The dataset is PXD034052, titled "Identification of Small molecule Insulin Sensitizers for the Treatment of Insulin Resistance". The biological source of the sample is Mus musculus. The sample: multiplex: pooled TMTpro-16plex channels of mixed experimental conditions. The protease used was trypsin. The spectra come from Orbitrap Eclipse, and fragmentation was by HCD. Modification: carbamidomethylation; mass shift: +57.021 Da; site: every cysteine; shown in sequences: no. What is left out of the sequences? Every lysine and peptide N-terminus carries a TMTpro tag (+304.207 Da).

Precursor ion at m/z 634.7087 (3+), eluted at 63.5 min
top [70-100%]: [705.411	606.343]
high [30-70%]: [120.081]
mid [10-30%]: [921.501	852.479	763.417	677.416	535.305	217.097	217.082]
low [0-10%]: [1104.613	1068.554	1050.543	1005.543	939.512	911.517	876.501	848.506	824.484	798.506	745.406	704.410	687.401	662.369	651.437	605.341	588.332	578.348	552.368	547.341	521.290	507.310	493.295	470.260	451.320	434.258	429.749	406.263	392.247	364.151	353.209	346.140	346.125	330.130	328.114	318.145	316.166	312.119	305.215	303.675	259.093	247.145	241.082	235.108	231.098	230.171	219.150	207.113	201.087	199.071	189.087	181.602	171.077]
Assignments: 451.32 (y1 +K); 552.37 (y2 +T); 651.44 (y3 +V); 798.51 (y4 +F); 434.26 (b1 +E); 547.34 (b2 +L); 662.37 (b3 +D); 763.42 (b4 +T); 876.50 (b5 +I); 1005.54 (b6 +E); 1104.61 (b7 +V); 745.41 (b4-H2O); 406.26 (a1); 848.51 (a5); 120.08 (immonium F); 305.22 (whole tag)
Best match: ELDTIEVFVTK (confidence 99%)
Theoretical neutral mass: 1901.1007 Da
Precursor mass error: +1.9 ppm
Matched intensity: 22%
Bonds covered: 10 of 10
Species: Mus musculus
Observed mass: 1901.104 Da